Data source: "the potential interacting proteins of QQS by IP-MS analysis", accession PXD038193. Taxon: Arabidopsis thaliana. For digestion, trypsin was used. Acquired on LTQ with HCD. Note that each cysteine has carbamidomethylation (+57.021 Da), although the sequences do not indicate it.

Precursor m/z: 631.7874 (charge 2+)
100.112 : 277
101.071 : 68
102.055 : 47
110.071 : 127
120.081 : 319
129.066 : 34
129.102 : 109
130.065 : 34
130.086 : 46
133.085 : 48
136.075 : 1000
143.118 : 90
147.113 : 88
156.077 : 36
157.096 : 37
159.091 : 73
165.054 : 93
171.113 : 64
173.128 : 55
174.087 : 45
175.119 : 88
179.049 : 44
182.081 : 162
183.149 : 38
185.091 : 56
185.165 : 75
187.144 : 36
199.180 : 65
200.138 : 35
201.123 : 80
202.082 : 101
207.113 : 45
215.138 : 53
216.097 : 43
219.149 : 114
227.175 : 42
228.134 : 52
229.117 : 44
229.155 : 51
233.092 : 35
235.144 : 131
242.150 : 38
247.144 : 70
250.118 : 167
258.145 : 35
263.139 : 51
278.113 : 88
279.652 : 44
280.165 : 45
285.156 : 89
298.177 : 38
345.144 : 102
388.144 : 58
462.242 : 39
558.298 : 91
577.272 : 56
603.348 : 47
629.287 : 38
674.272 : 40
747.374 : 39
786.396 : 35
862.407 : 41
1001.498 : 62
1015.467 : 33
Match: NSADFVGINYY (confidence 75%); else something unlisted (confidence 25%)
Observed mass: 1261.560 Da
Labelled peaks:
100.112 : 277 ?
101.071 : 68 ?
102.055 : 47 ?
110.071 : 127 ?
120.081 : 319 imm(F)
129.066 : 34 ?
129.102 : 109 ?
130.065 : 34 ?
130.086 : 46 ?
133.085 : 48 ?
136.075 : 1000 imm(Y)
143.118 : 90 ?
147.113 : 88 ?
156.077 : 36 ?
157.096 : 37 ?
159.091 : 73 ?
165.054 : 93 ?
171.113 : 64 ?
173.128 : 55 ?
174.087 : 45 a2
175.119 : 88 ?
179.049 : 44 ?
182.081 : 162 y1
183.149 : 38 ?
185.091 : 56 ?
185.165 : 75 ?
187.144 : 36 ?
199.180 : 65 ?
200.138 : 35 ?
201.123 : 80 ?
202.082 : 101 b2
207.113 : 45 ?
215.138 : 53 ?
216.097 : 43 ?
219.149 : 114 ?
227.175 : 42 ?
228.134 : 52 ?
229.117 : 44 ?
229.155 : 51 ?
233.092 : 35 ?
235.144 : 131 ?
242.150 : 38 ?
247.144 : 70 ?
250.118 : 167 ?
258.145 : 35 ?
263.139 : 51 ?
278.113 : 88 ?
279.652 : 44 ?
280.165 : 45 ?
285.156 : 89 int(GIN)
298.177 : 38 ?
345.144 : 102 y2
388.144 : 58 b4
462.242 : 39 ?
558.298 : 91 ?
577.272 : 56 ?
603.348 : 47 ?
629.287 : 38 y5
674.272 : 40 b7-NH3
747.374 : 39 ?
786.396 : 35 ?
862.407 : 41 ?
1001.498 : 62 ?
1015.467 : 33 ?